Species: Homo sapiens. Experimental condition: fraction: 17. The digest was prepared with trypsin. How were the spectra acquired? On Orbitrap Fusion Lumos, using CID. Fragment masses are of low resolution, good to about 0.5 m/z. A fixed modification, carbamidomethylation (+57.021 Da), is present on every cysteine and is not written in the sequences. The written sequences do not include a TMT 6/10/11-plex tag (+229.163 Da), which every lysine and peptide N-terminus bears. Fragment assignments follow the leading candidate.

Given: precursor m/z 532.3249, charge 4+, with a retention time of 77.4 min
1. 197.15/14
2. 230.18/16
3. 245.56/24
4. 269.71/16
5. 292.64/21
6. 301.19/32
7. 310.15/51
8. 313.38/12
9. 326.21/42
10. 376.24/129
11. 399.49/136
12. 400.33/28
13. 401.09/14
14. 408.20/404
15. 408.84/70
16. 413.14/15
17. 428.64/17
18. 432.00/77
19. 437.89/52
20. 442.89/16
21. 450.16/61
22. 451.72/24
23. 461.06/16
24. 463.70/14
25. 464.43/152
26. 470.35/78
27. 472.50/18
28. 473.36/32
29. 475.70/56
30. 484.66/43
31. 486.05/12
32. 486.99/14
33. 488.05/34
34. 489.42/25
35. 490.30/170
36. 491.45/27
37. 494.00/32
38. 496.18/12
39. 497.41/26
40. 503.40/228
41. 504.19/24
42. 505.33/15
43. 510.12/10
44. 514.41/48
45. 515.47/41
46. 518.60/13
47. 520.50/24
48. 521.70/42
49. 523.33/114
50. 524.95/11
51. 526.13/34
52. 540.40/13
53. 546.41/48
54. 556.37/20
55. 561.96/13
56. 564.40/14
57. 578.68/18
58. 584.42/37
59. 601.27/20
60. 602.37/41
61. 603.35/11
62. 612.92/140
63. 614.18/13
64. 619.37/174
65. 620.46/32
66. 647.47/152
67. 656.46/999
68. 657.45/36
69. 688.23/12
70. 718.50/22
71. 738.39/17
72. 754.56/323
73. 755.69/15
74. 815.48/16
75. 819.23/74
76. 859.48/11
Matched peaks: b_1 at 301.19 | y_1 at 376.24 | y_5++ at 408.20 | y_6++ at 451.72 | y_2 at 490.30 | y_2 M+1 at 491.45 | b_6++ at 556.37 | b_7++ at 612.92 | y_3 at 619.37 | y_3 M+1 at 620.46 | b_8-H2O++ at 647.47 | b_8++ at 656.46 | y_4 at 718.50 | b_10++ at 754.56
Match: AQKLPDLSPVENK, 0.99
Modifications: only the fixed ones
Chemical formula: C87[13C]12H167N20[15N]3O27
Monoisotopic mass: 2125.2715 Da
Explained intensity: 54%
Backbone bonds with an ion: 8 of 12
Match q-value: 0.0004
Observed mass: 2125.270 Da